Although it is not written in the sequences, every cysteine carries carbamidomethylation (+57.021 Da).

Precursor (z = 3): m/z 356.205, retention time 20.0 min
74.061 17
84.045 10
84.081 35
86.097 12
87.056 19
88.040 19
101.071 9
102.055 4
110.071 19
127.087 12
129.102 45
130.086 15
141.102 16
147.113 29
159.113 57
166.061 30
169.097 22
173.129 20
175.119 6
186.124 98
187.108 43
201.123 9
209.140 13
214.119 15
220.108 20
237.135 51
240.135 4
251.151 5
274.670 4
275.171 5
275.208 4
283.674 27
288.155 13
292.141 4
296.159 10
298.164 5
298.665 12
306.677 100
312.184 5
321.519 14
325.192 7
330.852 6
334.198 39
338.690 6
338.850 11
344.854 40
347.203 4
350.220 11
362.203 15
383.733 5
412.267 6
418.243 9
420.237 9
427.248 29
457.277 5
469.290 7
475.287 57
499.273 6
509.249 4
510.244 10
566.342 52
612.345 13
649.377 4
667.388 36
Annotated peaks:
m/z 74.061: y1++
m/z 84.081: immonium K-NH3
m/z 87.056: a1
m/z 110.071: immonium H
m/z 129.102: y1-H2O
m/z 130.086: y1-NH3
m/z 147.113: y1
m/z 186.124: a2
m/z 214.119: b2
m/z 275.208: y2
m/z 283.674: y5++
m/z 288.155: int SVT
m/z 292.141: int PGH
m/z 325.192: y6-H2O++
m/z 334.198: y6++
m/z 383.733: y7++
m/z 412.267: y3
m/z 418.243: y8-H2O++
m/z 420.237: int PGHK
m/z 427.248: y8++
m/z 469.290: y4
m/z 566.342: y5
m/z 649.377: y6-H2O
m/z 667.388: y6
Proposed sequence: NVSVTPGHKK
Confidence in the match: high, 99%
Mods: none | Formula: C46H79N15O14 | Calculated monoisotopic mass: 1065.5931 Da | Bonds covered: 8 of 9 | Protein's organism: Homo sapiens | Precursor neutral mass: 1065.593 Da | Residues the ladder does not order: N1-V2

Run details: Sample: Homo sapiens. Sample details: material: glioblastoma cell line cells. Fragmented by HCD.